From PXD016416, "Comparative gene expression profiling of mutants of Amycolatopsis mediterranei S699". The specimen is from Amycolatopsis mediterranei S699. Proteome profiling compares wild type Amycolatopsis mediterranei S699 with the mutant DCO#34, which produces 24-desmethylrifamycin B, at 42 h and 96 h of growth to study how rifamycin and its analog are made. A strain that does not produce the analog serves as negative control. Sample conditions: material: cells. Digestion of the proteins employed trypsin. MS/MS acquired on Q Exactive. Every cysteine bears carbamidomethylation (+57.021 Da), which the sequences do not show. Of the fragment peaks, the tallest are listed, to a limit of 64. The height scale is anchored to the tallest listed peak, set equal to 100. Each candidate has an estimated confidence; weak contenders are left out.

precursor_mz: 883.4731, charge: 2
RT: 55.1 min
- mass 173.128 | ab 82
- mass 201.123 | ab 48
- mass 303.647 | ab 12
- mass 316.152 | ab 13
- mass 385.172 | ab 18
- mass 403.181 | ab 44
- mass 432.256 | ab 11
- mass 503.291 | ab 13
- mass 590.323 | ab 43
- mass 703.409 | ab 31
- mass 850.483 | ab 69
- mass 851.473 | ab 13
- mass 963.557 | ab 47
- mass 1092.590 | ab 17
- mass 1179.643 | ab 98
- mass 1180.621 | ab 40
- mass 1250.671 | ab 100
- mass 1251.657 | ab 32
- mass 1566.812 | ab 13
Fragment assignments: {"173.128": "a2", "201.123": "b2", "316.152": "SDI internal", "385.172": "b4-18", "403.181": "b4", "432.256": "y4", "503.291": "y5", "590.323": "y6", "703.409": "y7", "850.483": "y8", "963.557": "y9", "1092.590": "y10", "1179.643": "y11", "1250.671": "y12"}
Leading candidate: TVSDIASELFLSAGTVR 0.99
Calculated monoisotopic mass: 1764.9258 Da | Mass error: +3.3 ppm | Explained intensity: 85% | Bonds covered: 11 of 16 | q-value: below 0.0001